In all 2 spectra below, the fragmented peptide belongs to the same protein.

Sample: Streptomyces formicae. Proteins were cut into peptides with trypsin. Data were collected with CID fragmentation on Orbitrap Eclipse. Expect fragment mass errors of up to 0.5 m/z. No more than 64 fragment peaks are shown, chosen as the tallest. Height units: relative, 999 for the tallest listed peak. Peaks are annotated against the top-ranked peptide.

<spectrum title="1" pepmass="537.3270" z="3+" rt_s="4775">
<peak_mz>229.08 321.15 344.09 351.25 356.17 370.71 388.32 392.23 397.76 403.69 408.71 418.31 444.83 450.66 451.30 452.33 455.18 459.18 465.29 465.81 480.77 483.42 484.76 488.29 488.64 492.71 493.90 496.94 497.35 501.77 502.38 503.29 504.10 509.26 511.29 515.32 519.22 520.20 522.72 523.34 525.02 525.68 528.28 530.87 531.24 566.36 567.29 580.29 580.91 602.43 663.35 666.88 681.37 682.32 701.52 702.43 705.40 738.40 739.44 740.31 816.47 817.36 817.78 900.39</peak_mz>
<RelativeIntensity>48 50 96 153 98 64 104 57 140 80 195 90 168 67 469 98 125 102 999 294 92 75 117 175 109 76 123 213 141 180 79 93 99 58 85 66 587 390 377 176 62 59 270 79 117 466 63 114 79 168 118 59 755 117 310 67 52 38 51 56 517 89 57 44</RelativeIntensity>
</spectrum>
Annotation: y1 +K[TMTpro] 451.30, y2 +D 566.36, y3 +D 681.37, y4^2 +I 397.76, y5^2 +D 455.18, b1 +[TMTpro]-I 418.31, b3 +IA 602.43, b4 +V 701.52, b4^2 351.25, b5 +D 816.47, b5^2 408.71, b6^2 +I 465.29, b7^2 +D 522.72, b8^2 +D 580.29, y3-H2O 663.35, a2 503.29, y1 iso1 452.33, y2 iso1 567.29, y3 iso1 682.32, b4 iso1 702.43, b5 iso1 817.36
Peptide call: [TMTpro]-IIAVDIDDK[TMTpro] (prob. 0.99)

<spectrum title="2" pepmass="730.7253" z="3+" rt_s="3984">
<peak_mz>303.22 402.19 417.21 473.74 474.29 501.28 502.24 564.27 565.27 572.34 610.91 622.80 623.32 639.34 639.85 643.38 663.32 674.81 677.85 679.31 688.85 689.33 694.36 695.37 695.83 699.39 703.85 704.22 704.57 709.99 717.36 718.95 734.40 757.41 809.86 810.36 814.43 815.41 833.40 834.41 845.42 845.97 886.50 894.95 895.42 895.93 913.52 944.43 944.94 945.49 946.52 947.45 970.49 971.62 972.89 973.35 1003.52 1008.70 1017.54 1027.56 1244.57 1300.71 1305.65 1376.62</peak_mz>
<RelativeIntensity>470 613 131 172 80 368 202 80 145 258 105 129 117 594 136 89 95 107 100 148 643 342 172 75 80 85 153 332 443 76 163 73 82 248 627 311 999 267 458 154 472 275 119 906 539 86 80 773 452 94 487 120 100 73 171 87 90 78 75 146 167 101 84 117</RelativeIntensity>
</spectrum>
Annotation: y3 +GAR 303.22, y4 +V 402.19, y5 +V 501.28, y6 +A 572.34, y7 +A 643.38, y8 +N 757.41, y9 +G 814.43, y10 +V 913.52, y11 +G 970.49, y12 +G 1027.56, y14 +GC[Carbamidomethyl] 1244.57, y14^2 622.80, y15^2 +I 679.31, b3 +[TMTpro]-GDS 564.27, b4 +V 663.32, b5 +A 734.40, b6 +V 833.40, b6^2 417.21, b7 +I 946.52, b7^2 473.74, b8 +G 1003.52, b10^2 +C[Carbamidomethyl]G 610.91, b11^2 +G 639.34, b12 +V 1376.62, b12^2 688.85, b13^2 +G 717.36, b15^2 +NA 809.86, b16^2 +A 845.42, b17^2 +V 894.95, b18^2 +V 944.43, b19^2 +G 972.89, b20^2 +A 1008.70, b6 iso1 834.41, b7 iso1 947.45, y11 iso1 971.62
Peptide call: [TMTpro]-GDSVAVIGC[Carbamidomethyl]GGVGNAAVVGAR (prob. 0.99)

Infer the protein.
Formaldehyde dehydrogenase MscR, NAD/mycothiol-dependent / S-nitrosomycothiol reductase MscR (KY5_7790, A0A291QMM6).

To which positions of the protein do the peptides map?
GDSVAVIGCGGVGNAAVVGAR (180-200), IIAVDIDDK (207-215).

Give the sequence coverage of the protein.
Sequence coverage: 30/361 residues, 8%.